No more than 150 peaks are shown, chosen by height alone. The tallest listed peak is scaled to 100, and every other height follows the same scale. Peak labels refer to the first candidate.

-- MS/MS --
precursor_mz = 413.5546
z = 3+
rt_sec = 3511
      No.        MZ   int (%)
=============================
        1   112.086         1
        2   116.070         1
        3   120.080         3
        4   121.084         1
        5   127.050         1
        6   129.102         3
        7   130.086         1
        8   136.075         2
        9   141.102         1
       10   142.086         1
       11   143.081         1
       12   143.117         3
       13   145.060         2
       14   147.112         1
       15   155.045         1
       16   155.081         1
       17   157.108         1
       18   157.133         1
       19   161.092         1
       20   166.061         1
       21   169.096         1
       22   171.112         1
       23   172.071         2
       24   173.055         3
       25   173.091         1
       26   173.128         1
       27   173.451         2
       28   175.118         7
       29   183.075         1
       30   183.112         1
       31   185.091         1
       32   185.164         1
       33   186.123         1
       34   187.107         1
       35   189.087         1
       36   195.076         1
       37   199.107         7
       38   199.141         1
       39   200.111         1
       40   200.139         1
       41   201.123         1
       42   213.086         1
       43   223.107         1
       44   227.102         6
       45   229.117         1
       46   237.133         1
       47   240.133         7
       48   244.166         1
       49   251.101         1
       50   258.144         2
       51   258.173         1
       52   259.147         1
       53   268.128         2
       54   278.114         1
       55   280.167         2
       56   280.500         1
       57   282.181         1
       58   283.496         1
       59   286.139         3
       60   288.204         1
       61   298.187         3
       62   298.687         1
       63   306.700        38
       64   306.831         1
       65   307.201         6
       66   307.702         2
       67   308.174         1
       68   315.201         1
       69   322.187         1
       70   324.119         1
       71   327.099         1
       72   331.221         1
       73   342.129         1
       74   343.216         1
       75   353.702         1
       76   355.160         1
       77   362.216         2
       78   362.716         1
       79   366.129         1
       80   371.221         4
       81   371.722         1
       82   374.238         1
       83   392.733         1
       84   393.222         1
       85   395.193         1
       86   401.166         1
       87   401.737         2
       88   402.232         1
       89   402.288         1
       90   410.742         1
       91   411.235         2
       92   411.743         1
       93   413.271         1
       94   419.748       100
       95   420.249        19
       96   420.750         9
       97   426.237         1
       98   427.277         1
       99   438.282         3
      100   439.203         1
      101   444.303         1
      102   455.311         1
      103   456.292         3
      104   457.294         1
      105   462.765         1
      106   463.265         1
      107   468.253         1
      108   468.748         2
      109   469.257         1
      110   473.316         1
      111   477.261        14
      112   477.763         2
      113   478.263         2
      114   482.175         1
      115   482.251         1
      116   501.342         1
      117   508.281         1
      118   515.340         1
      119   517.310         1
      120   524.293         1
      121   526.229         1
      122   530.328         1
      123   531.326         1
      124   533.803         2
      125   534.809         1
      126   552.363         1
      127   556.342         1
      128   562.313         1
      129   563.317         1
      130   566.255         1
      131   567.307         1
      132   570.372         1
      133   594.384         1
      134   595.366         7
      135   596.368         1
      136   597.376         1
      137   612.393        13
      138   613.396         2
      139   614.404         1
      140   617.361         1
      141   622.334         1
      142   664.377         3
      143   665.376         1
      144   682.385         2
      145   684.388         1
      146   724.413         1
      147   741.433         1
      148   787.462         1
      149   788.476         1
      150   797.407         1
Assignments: y1 +R 175.118, y2 +R 331.221, y3 +I 444.303, y4 +A 515.340, y4²⁺ 258.173, y5 +P 612.393, y5²⁺ 306.700, y6 +E 741.433, y6²⁺ 371.221, y7²⁺ +P 419.748, y8²⁺ +D 477.261, y9²⁺ +I 533.803, y10²⁺ +G 562.313, b2 +DG 173.055, b3 +I 286.139, b4 +D 401.166, y1-H2O 157.108, y3-NH3 427.277, y5-NH3 595.366, y5-NH3²⁺ 298.187, y6-NH3 724.413, y6-H2O²⁺ 362.216, y7-H2O²⁺ 410.742, y7-NH3²⁺ 411.235, y8-H2O²⁺ 468.253, y8-NH3²⁺ 468.748, b2-H2O 155.045, b3-H2O 268.128, a2 145.060, a3 258.144, int. PA-CO 141.102, int. GI-CO 143.117, int. PA 169.096, int. GI 171.112, int. DP-CO 185.091, int. PE-CO 199.107, int. ID-CO 201.123, int. DP 213.086, int. PE 227.102, int. ID 229.117, int. PAI 282.181, int. DPE-H2O 324.119, int. DPE 342.129, int. PEPA 395.193, int. PAIR 438.282, int. PEPAIR 664.377, R-NH3 immonium 112.086, int. PE-CO+i 200.111, a3+i 259.147, y5-NH3²⁺+i 298.687, y5²⁺+i 307.201, y5²⁺+2i 307.702, y6-H2O²⁺+i 362.716, y6²⁺+i 371.722, y7²⁺+i 420.249, y7²⁺+2i 420.750, y8²⁺+i 477.763, y8²⁺+2i 478.263, y5-NH3+i 596.368, y5-NH3+2i 597.376, y5+i 613.396, y5+2i 614.404, int. PEPAIR+i 665.376
Peptide candidates: {"DGIDPEPAIRR": 0.99}
Modifications: none | Monoisotopic mass: 1237.6415 Da | Matched intensity: 81% | Bonds covered: 10 of 10 | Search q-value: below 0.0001

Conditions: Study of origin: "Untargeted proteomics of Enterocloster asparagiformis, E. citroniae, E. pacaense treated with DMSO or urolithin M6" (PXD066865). The digest was prepared with trypsin. The measurements were made on Orbitrap Fusion.